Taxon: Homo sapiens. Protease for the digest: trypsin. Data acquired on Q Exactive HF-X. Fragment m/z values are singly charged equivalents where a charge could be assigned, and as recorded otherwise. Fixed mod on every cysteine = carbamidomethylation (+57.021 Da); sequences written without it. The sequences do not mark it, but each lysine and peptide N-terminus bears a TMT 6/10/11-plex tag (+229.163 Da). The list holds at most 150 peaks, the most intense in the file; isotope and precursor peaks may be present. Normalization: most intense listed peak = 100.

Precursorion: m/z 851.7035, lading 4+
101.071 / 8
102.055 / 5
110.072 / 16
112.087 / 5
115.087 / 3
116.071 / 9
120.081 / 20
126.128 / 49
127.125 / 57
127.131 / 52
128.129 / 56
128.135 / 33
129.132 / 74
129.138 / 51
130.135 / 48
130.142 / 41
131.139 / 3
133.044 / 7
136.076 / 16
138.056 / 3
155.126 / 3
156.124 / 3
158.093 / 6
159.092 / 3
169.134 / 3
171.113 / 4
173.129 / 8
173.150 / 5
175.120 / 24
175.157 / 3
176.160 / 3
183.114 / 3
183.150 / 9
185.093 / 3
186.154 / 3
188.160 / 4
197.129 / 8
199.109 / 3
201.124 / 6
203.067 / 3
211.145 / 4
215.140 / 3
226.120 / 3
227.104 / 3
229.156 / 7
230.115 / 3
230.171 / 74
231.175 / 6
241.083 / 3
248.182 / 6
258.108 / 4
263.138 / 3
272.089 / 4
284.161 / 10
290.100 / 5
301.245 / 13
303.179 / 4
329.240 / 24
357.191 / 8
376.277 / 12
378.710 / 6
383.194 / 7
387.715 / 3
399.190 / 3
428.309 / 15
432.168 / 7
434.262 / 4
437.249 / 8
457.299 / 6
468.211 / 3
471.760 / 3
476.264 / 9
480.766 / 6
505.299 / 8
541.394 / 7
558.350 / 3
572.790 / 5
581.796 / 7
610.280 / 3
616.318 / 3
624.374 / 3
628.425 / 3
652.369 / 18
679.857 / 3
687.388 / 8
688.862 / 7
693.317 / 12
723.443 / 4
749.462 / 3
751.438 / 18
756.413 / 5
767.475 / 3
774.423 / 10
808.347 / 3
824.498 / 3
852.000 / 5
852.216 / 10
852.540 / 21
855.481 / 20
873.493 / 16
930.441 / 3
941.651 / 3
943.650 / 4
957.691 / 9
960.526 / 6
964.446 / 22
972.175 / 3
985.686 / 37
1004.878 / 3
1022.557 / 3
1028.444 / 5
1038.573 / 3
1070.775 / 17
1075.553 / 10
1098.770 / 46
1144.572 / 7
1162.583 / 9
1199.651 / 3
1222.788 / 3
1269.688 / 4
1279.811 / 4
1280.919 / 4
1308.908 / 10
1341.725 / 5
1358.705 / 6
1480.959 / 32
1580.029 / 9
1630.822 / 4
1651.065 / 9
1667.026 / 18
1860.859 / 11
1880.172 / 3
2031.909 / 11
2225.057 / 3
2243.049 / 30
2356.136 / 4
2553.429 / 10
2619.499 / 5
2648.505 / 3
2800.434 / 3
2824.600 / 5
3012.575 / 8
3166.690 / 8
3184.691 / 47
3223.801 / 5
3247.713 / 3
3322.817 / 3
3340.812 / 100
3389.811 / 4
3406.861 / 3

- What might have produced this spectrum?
  VVLSKLPIGDVATQYFADRDM[+15.9949]FCAGR
Probability correct: 0.99

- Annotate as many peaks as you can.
  101.07 Q immonium, 112.09 R-17 immonium, 120.08 F immonium, 126.13 reporter, 127.13 reporter, 127.13 reporter, 128.13 reporter, 128.14 reporter, 129.13 reporter, 129.14 reporter, 130.14 reporter, 130.14 reporter, 131.14 reporter, 133.04 C(cam) immonium, 136.08 Y immonium, 158.09 y1-17, 175.12 y1, 230.17 cleaved tag, 231.18 cleaved tag isotope, 301.25 a1, 303.18 y3, 329.24 b1, 383.19 int(PIGD), 428.31 b2, 541.39 b3, 610.28 y5, 628.43 b4, 693.32 y6-64, 808.35 y7-64, 957.69 a5, 964.45 y8-64, 985.69 b5, 1028.44 y8, 1070.78 a6, 1098.77 b6, 1280.92 a8, 1308.91 b8, 1480.96 b10, 1580.03 b11, 1651.07 b12, 1880.17 b14, 2031.91 y18-64

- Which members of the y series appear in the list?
  y1, y3, y5 and y8.

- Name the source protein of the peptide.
  T-complex protein 1 subunit eta (CCT7, Q99832), residues 288 to 313.